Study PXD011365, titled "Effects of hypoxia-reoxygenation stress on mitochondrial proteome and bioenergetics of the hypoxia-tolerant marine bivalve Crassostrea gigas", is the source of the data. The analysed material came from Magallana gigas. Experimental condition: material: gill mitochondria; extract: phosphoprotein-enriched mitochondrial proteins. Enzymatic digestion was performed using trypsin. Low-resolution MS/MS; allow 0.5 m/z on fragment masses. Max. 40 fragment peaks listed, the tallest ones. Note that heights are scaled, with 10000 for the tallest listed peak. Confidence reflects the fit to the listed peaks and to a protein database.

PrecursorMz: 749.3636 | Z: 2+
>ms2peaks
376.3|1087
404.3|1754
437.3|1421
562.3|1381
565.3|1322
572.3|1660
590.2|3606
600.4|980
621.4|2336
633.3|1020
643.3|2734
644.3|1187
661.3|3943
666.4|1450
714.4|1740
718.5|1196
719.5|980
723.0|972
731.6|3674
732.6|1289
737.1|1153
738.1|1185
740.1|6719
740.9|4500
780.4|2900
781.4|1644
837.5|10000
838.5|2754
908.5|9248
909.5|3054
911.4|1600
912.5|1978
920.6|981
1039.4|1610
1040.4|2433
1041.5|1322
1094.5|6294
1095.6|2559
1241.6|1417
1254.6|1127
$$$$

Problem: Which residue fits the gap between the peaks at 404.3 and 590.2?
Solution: Gap of 185.9 observed, consistent with residue mass 186.1 for tryptophan (W).

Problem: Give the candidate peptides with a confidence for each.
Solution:
#1 GAGAFWAGNTQYVR | almost certain, 99%

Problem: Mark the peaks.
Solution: 437.3 -> y3; 565.3 -> y4; 666.4 -> y5; 780.4 -> y6; 837.5 -> y7; 908.5 -> y8; 1094.5 -> y9; 1241.6 -> y10; 621.4 -> y10^2+; 404.3 -> b5; 590.2 -> b6; 661.3 -> b7; 718.5 -> b8; 572.3 -> b6-H2O; 643.3 -> b7-H2O; 376.3 -> a5; 562.3 -> a6; 633.3 -> a7; 740.1 -> precursor-H2O^2+; 644.3 -> b7-H2O iso1; 781.4 -> y6 iso1; 838.5 -> y7 iso1; 909.5 -> y8 iso1; 1095.6 -> y9 iso1

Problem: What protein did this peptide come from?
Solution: Methyltransferase FkbM domain-containing protein (CGI_10006333, K1PVI5), residues 150 to 163.

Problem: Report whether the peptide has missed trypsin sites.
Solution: Zero.

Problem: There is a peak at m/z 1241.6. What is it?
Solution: m/z 1241.6: y10, the last 10 residues (FWAGNTQYVR), charge 1+.